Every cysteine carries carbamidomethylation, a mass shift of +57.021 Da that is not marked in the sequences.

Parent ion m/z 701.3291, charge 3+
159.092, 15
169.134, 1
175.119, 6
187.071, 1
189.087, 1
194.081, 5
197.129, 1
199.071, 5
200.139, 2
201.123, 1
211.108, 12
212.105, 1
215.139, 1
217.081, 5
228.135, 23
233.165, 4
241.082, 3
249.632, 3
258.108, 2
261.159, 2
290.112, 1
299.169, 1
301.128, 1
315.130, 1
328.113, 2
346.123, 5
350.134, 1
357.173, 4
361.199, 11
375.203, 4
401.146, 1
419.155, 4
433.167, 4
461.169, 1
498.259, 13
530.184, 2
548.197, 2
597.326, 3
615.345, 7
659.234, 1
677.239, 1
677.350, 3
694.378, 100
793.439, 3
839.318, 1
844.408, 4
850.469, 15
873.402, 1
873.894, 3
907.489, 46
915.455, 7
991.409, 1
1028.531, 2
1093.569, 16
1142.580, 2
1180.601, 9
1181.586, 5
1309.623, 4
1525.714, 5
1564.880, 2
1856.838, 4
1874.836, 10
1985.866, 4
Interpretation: VQEGYSEESWGGVPVHWR [confident, 99%]
Modified residues: none
Formula: C95H132N26O29
Calculated monoisotopic mass: 2100.9654 Da
Error: +0.1 ppm
Matched intensity: 82%
Bond coverage: 13 of 17
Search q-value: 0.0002
Observed mass: 2100.965 Da
Order not fixed by the main ion series: V1-Q2, G4-Y5, S6-E8
Fragment matches:
y5: 694.38
y8: 907.49
b2: 228.14
y9: 1093.57
Imm-W: 159.09
y7: 850.47
y3: 498.26
b2-NH3: 211.11
y2: 361.20
y16: 1874.84
y10: 1180.60
y1: 175.12
internal SEE: 346.12
internal SE-H2O: 199.07
internal SE: 217.08
y13: 1525.71
y17-NH3: 1985.87
y16-H2O: 1856.84
b3: 357.17
y3++: 249.63
y4: 597.33
y5-NH3: 677.35
y6: 793.44
internal QE: 258.11
internal SEE-H2O: 328.11
a2: 200.14
internal EG: 187.07
internal WGG: 301.13
y4++: 299.17
y15++: 873.40
internal EGY: 350.13
internal VP: 197.13
internal SE-CO: 189.09
internal QEG: 315.13
internal VP-CO: 169.13
b9-H2O: 991.41

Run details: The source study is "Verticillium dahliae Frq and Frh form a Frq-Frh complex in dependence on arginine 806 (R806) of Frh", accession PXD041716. The sample was prepared from Verticillium dahliae JR2. Protease for the digest: trypsin. Analysis was carried out on Q Exactive HF. Fragment m/z values are singly charged equivalents where a charge could be assigned, and as recorded otherwise.